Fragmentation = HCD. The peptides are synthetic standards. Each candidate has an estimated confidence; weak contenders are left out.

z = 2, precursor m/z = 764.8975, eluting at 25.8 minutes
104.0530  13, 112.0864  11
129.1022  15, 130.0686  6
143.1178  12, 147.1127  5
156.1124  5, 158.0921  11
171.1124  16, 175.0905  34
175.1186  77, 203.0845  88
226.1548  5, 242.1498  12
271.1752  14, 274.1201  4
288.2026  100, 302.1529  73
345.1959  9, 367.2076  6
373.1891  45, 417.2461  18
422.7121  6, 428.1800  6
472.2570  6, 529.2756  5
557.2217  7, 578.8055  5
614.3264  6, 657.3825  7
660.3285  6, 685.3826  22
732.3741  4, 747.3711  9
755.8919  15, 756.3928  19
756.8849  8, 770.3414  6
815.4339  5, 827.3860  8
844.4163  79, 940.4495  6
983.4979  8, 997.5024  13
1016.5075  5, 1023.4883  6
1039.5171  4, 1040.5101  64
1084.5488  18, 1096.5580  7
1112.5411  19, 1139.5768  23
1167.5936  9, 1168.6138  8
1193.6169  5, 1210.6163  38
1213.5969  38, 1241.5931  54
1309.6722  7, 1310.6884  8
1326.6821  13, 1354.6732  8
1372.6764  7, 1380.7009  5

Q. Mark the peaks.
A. [(104.0530, "immonium M"), (112.0864, "immonium R-NH3"), (143.1178, "internal AV-CO"), (158.0921, "y1-NH3"), (171.1124, "internal AV"), (175.0905, "a2"), (175.1186, "y1"), (203.0845, "b2"), (242.1498, "internal AVA"), (271.1752, "y2-NH3"), (288.2026, "y2"), (302.1529, "b3"), (345.1959, "a4"), (373.1891, "b4"), (417.2461, "y3"), (422.7121, "y7++"), (428.1800, "internal PSNE"), (472.2570, "b5"), (529.2756, "b6"), (557.2217, "internal PSNEE"), (578.8055, "y10++"), (614.3264, "y11++"), (657.3825, "a7"), (660.3285, "y5"), (685.3826, "b7"), (747.3711, "y6"), (755.8919, "prec-H2O++"), (756.3928, "prec-NH3++"), (827.3860, "y7-NH3"), (844.4163, "y7"), (983.4979, "b10"), (1039.5171, "y9-H2O"), (1040.5101, "y9-NH3"), (1084.5488, "a11"), (1112.5411, "b11"), (1139.5768, "y10-NH3"), (1210.6163, "y11-NH3"), (1213.5969, "a12"), (1241.5931, "b12"), (1309.6722, "y12-NH3"), (1326.6821, "a13"), (1354.6732, "b13"), (1380.7009, "y13-NH3")]

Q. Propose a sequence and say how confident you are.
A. MAVAVGRPSNEELR
Probability correct: 99%

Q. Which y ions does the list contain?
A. y1, y2, y3, y5, y6, y7, y10 and y11.

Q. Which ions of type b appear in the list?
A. b2, b3, b4, b5, b6, b7, b10, b11, b12 and b13.

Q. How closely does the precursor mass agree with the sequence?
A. The expected m/z is 764.8987, making the error -1.5 ppm.